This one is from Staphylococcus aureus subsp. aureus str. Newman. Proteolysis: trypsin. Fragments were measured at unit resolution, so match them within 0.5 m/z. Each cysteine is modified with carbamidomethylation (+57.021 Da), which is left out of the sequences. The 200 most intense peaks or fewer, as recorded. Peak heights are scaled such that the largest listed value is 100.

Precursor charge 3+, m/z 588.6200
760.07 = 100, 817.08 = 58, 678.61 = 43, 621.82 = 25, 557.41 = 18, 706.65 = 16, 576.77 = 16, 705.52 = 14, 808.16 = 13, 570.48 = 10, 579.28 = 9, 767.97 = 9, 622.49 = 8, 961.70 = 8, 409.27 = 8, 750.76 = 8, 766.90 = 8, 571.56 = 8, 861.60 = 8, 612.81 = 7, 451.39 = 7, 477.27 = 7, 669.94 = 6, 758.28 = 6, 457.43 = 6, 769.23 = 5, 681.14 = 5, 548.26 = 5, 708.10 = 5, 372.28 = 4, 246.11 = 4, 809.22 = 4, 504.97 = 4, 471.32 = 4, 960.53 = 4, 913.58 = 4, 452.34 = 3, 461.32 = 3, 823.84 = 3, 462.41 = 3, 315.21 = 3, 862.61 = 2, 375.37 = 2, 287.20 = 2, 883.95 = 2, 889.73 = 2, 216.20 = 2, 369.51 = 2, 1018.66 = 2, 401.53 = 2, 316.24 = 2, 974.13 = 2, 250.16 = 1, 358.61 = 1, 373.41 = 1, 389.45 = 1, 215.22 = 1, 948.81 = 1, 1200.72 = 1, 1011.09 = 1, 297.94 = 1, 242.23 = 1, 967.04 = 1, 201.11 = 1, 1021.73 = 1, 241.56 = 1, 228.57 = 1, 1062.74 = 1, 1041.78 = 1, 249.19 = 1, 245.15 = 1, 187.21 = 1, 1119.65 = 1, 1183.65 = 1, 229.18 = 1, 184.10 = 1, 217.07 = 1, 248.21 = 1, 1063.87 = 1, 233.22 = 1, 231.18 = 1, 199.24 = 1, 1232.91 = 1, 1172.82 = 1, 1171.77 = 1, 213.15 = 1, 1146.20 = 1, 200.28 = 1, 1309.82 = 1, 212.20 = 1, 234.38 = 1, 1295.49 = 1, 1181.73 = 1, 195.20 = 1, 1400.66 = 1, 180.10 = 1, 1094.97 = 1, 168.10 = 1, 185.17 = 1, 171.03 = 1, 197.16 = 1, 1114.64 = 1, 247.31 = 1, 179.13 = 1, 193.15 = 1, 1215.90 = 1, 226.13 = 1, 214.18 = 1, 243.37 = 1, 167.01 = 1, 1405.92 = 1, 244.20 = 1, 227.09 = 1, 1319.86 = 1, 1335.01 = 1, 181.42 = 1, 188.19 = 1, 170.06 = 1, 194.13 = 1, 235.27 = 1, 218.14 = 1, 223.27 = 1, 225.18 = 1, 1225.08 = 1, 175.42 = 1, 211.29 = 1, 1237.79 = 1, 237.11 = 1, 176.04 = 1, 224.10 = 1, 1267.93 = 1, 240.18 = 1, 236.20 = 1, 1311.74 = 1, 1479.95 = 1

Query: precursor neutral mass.
M = (m/z − 1.00728) × 3 = 1762.838 Da.

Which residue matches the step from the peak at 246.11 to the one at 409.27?
The gap is 163.16, which matches tyrosine (Y), residue mass 163.06.

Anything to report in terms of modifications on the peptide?
Yep: a heavy SILAC label on R13.

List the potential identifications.
* MNYLESLYWIHER(+10)	very high

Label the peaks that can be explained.
- 246.11: b2
- 372.28: y8+++
- 409.27: b3
- 451.39: y3
- 457.43: y6++
- 504.97: y7-H2O++
- 557.41: y8++
- 621.82: y9++
- 678.61: y10++
- 760.07: y11++
- 808.16: y12-H2O++
- 817.08: y12++
- 913.58: y6

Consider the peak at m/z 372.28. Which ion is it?
What appears at m/z 372.28 is y8+++, namely the last 8 residues (SLYWIHER), charge 3+.